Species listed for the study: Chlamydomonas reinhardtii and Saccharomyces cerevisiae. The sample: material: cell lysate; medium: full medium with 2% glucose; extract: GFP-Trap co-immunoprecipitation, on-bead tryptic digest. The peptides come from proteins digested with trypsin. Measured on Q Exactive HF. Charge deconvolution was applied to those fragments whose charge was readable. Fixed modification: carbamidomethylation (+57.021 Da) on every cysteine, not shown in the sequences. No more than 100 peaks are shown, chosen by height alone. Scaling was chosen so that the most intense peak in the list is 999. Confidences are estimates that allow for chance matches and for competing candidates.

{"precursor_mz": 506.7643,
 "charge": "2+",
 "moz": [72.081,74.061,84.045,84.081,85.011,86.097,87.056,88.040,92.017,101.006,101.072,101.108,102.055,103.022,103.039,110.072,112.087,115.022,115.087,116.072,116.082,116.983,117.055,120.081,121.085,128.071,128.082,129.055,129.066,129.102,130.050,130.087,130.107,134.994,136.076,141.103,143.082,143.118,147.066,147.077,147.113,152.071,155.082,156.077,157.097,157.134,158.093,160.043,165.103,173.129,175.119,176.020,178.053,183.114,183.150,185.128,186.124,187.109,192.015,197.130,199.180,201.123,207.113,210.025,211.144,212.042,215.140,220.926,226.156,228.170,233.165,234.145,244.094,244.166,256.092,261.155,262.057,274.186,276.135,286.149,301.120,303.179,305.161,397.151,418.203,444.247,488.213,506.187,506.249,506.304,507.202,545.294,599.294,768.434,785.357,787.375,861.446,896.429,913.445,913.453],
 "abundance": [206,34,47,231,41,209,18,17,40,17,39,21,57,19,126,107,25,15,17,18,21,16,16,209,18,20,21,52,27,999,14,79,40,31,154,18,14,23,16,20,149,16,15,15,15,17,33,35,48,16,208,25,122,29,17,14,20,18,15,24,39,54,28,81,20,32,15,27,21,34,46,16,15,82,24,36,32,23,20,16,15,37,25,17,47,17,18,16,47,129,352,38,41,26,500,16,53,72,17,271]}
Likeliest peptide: VKGENFYR (0.98)
PTMs: none
Chemical formula: C46H69N13O13
Calculated monoisotopic mass: 1011.5138 Da
Share of listed intensity explained: 34%
Cleavages seen: 4 of 7
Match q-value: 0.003
Protein match: Nucleolar GTP-binding protein 2 (NOG2, P53742)
Protein positions: 24-31
Protein's organism: Saccharomyces cerevisiae
Measured neutral mass: 1011.514 Da
Identified fragments: imm V = 72.081, imm E-18 = 84.045, imm K-17 = 84.081, imm N = 87.056, imm K = 101.108, imm E = 102.055, imm R-17 = 112.087, imm F = 120.081, imm F 13C = 121.085, imm Y = 136.076, y1-17 = 158.093, y1 = 175.119, b2-17 = 211.144, b2 = 228.170, y4 = 599.294, y6 = 785.357, y7-17 = 896.429, y7 = 913.453